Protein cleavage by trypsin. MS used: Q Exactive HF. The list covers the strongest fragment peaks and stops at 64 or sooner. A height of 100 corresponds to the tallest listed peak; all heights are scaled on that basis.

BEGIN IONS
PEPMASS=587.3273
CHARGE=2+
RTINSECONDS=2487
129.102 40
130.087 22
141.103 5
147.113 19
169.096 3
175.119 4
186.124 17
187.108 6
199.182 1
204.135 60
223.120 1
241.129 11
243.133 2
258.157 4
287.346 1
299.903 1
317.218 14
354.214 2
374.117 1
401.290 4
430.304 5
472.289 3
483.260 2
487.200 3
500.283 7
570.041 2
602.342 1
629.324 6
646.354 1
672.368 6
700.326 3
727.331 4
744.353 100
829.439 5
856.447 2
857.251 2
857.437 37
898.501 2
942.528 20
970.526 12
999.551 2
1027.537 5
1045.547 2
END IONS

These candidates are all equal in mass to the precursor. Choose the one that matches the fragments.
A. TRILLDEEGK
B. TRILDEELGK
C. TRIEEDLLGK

C

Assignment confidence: almost certain
Fragment assignments: 147.113 (y1); 204.135 (y2); 317.218 (y3); 430.304 (y4); 258.157 (b2); 500.283 (b4); 629.324 (b5); 744.353 (b6); 857.437 (b7); 970.526 (b8); 1027.537 (b9); 129.102 (y1-H2O); 130.087 (y1-NH3); 186.124 (y2-H2O); 187.108 (y2-NH3); 241.129 (b2-NH3); 354.214 (b3-NH3); 483.260 (b4-NH3); 727.331 (b6-NH3); 472.289 (a4); 829.439 (a7); 942.528 (a8); 999.551 (a9); 243.133 (internal IE); 374.117 (internal EED)